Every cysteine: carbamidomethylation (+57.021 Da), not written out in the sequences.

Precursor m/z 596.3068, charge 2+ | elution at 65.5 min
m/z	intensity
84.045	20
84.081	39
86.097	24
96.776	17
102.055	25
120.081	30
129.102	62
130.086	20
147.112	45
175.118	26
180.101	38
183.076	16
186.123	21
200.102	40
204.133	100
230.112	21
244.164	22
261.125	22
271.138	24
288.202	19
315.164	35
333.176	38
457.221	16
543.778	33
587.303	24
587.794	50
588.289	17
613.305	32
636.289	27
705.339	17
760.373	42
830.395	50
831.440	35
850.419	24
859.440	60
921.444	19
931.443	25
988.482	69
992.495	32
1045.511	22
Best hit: RQQAEFVEGK
Reliability: 99%
Elemental formula: C51H82N16O17 | Mass error: -4.5 ppm | Explained intensity: 62% | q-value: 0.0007 | Cleavage: one end was not made by the enzyme | Order not shown by the fragments: R1-E5
Marked peaks: 84.045 [Imm-E-H2O], 84.081 [Imm-K-NH3], 102.055 [Imm-E], 120.081 [Imm-F], 129.102 [y1-H2O], 130.086 [y1-NH3], 147.112 [y1], 186.123 [y2-H2O], 200.102 [int. QA], 204.133 [y2], 315.164 [y3-H2O], 333.176 [y3], 587.303 [precursor-H2O^2], 587.794 [precursor-NH3^2], 613.305 [b5], 760.373 [b6], 831.440 [a7], 859.440 [b7], 988.482 [b8], 1045.511 [b9]

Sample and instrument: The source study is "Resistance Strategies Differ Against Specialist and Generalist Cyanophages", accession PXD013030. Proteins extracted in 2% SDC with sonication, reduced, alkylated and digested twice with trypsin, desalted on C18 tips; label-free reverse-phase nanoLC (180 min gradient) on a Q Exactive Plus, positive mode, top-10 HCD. Sample conditions: organism: Synechococcus; treatment: cyanophage infection. The enzyme used for digestion was trypsin. Fragmentation method: HCD.